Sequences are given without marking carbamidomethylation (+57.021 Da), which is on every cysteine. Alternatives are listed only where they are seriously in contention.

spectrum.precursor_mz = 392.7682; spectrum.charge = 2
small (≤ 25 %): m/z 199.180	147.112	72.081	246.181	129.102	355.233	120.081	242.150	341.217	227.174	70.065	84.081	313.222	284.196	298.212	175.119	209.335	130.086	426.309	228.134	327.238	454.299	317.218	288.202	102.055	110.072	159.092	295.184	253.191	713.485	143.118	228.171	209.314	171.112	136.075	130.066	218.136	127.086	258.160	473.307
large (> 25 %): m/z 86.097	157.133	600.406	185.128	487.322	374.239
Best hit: ALLIGAVK (0.99)
Chemical formula: C37H69N9O9
Error: +0.0 ppm
Backbone bonds with an ion: 7 of 7
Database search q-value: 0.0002
Protein match: Alpha-1,4-glucan:maltose-1-phosphate maltosyltransferase (glgE, A0A9R0U800)
Neutral mass: 783.522 Da
Annotation:
147.112: y(1) +K
246.181: y(2) +V
317.218: y(3) +A
374.239: y(4) +G
487.322: y(5) +I
600.406: y(6) +L
713.485: y(7) +L
185.128: b(2) +AL
298.212: b(3) +L
129.102: y(1)-H2O
130.086: y(1)-NH3
228.171: y(2)-H2O
157.133: a(2)
143.118: internal-IG-CO
171.112: internal-IG
199.180: internal-LL-CO
227.174: internal-LL
228.134: internal-GAV
242.150: internal-IGA
284.196: internal-LIG
341.217: internal-IGAV
355.233: internal-LIGA
72.081: imm V
84.081: imm K-NH3
86.097: imm L/I

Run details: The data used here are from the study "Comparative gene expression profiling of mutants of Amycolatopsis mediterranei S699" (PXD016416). Material from Amycolatopsis mediterranei S699 was analysed. Digestion was done with trypsin. The instrument was Q Exactive.